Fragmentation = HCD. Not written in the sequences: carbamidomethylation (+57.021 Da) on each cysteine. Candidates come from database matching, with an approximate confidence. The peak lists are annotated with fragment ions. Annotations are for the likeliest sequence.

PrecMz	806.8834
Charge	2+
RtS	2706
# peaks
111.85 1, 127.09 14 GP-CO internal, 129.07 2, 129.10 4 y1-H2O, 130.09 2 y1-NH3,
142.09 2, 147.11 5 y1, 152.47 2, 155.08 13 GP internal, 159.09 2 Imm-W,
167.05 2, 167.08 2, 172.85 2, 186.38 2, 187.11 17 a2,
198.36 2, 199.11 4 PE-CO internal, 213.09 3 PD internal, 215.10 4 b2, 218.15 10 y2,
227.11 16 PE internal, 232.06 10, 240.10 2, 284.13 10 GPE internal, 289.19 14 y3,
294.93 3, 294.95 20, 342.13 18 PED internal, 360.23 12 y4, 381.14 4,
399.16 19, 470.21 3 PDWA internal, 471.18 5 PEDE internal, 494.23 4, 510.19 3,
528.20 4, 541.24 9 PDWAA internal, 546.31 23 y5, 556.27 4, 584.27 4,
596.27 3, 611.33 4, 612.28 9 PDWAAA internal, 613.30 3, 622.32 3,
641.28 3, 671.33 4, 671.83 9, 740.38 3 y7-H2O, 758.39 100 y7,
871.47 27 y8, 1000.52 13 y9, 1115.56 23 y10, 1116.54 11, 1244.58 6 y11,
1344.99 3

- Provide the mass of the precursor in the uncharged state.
  By the relation M = (m/z − 1.00728) × 2, M is 1611.752 Da.

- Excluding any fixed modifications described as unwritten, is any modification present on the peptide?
  None to report.

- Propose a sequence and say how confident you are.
  1. DVGPEDELPDWAAAK 99%